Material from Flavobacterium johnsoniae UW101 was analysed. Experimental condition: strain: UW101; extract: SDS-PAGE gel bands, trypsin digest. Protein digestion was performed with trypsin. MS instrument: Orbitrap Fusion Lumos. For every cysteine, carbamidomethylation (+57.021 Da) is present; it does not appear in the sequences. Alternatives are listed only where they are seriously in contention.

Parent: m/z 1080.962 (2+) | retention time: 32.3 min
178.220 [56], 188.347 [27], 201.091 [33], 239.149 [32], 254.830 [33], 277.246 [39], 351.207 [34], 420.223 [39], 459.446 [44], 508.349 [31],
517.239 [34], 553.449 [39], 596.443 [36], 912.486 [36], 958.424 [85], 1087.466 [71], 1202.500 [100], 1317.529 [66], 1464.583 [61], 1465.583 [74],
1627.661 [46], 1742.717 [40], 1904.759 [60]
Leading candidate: KQYNYFDDEFYQSEER (0.99)
Modified residues: none
Chemical formula: C97H129N23O34
Cleavages seen: 8 of 15
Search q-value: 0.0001
Source protein: RagB/SusD domain protein (Fjoh_4094, A5FCG9)
Organism: Flavobacterium johnsoniae
Neutral mass: 2159.909 Da
Fragment matches:
| m/z | ion |
|---|---|
| 958.424 | y7 |
| 1087.466 | y8 |
| 1202.500 | y9 |
| 1317.529 | y10 |
| 1464.583 | y11 |
| 1627.661 | y12 |
| 1904.759 | y14 |
| 420.223 | b3 |
| 239.149 | b2-H2O |
| 517.239 | b4-NH3 |
| 1465.583 | y11 isotope |